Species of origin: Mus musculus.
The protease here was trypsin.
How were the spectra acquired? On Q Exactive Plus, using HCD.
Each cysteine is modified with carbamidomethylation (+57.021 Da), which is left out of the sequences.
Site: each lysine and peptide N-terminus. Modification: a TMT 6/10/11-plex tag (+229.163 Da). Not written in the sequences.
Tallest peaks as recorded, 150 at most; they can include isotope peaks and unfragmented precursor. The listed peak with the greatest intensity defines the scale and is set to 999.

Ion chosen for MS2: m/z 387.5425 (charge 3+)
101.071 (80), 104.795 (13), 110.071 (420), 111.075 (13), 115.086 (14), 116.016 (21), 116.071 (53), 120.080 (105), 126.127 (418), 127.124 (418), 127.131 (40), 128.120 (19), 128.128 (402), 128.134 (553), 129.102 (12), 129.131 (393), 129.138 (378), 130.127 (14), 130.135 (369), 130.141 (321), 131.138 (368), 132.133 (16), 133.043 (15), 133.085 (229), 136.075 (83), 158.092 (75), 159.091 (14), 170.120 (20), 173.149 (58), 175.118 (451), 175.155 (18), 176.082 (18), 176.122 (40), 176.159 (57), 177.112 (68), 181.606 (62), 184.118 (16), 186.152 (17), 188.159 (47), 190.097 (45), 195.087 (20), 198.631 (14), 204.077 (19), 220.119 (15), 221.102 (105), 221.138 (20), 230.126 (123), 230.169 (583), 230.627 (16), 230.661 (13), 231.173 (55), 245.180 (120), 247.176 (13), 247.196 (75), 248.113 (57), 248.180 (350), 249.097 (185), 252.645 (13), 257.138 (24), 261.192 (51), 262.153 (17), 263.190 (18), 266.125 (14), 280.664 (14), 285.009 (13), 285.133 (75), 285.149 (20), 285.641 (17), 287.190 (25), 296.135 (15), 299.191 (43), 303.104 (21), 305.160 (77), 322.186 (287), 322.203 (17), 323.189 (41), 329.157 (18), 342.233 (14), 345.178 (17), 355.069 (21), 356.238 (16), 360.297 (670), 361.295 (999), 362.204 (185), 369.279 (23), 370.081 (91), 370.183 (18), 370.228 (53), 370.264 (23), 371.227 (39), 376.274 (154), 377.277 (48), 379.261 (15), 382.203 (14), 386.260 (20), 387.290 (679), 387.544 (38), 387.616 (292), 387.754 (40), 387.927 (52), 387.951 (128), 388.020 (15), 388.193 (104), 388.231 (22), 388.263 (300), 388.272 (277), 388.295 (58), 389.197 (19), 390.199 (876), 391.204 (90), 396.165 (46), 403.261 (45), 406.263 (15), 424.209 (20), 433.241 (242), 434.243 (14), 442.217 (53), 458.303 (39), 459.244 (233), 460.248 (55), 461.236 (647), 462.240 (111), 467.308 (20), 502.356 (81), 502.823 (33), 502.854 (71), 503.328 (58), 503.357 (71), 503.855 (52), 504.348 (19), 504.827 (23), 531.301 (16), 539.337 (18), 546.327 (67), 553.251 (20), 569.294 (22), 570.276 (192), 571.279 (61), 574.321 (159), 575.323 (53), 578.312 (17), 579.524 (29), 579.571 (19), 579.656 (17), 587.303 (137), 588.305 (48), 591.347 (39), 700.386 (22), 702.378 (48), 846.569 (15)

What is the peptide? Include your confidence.
CALQHFR
Confidence: 99%

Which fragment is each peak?
101.071 (immonium Q); 110.071 (immonium H); 111.075 (immonium H+i); 120.080 (immonium F); 126.127 (reporter); 127.124 (reporter); 127.131 (reporter); 128.128 (reporter); 128.134 (reporter); 129.131 (reporter); 129.138 (reporter); 130.135 (reporter); 130.141 (reporter); 131.138 (reporter); 133.043 (immonium C(cam)); 158.092 (y_1-NH3); 175.118 (y_1); 176.122 (y_1+i); 230.126 (y_3^2); 230.169 (intact tag); 230.627 (y_3^2+i); 231.173 (intact tag+i); 257.138 (internal HF-CO); 266.125 (internal QH); 285.133 (internal HF); 285.641 (y_4-NH3^2); 305.160 (y_2-NH3); 322.186 (y_2); 323.189 (y_2+i); 362.204 (a_1); 387.544 (precursor^3); 390.199 (b_1); 391.204 (b_1+i); 433.241 (a_2); 434.243 (a_2+i); 442.217 (y_3-NH3); 459.244 (y_3); 460.248 (y_3+i); 461.236 (b_2); 462.240 (b_2+i); 546.327 (a_3); 569.294 (y_4-H2O); 570.276 (y_4-NH3); 571.279 (y_4-NH3+i); 574.321 (b_3); 575.323 (b_3+i); 587.303 (y_4); 588.305 (y_4+i); 700.386 (y_5); 702.378 (b_4)

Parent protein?
RING finger protein 113A (Rnf113a2, Q9D7A3), residues 285 to 291; it is shared, with other genes numbering 1.

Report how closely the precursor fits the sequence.
The expected m/z is 387.5447, making the error -5.7 ppm.